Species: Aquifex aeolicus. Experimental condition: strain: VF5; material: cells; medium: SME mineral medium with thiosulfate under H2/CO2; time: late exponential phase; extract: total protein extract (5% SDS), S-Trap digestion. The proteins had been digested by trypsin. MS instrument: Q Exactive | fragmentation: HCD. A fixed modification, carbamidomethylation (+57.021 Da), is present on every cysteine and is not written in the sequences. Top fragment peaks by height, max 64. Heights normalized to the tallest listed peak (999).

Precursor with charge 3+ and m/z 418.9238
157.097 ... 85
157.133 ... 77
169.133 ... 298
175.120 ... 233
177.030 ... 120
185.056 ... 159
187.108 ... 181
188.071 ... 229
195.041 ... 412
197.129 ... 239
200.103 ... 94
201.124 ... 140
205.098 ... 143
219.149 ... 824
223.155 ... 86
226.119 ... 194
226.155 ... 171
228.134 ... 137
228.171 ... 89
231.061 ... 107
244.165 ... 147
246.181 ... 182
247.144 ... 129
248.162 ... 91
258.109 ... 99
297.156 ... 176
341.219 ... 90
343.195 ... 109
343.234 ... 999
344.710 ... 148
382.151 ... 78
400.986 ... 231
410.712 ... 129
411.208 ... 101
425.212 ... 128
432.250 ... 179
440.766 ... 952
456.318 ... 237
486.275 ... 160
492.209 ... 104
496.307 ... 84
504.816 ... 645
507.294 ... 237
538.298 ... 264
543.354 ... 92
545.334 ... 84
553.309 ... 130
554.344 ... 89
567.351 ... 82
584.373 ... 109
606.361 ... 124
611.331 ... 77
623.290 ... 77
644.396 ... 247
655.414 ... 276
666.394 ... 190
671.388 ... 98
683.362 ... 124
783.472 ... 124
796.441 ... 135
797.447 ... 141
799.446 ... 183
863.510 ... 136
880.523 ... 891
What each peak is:
mz,ion
169.13,int PV-CO
197.13,int PV
200.10,int QA
219.15,a2
226.12,int PQ
226.16,int KP
228.13,b4-NH3++
228.17,y2-H2O
246.18,y2
247.14,b2
297.16,int PQA
343.23,y3
425.21,int PQAQ
432.25,y8-NH3++
440.77,y8++
456.32,y4
504.82,y9++
538.30,int PQAQI
554.34,y10++
567.35,y5-NH3
584.37,y5
655.41,y6
671.39,b6
783.47,y7
799.45,b7
880.52,y8
Match: FVKPQAQIPVK (99%)
Modifications: none
Calculated monoisotopic mass: 1253.7496 Da
Backbone bonds with an ion: 9 of 10
Protein match: Iron-sulfur cluster carrier protein (mrp, O66946)
Residues whose order the peaks leave open: V10-K11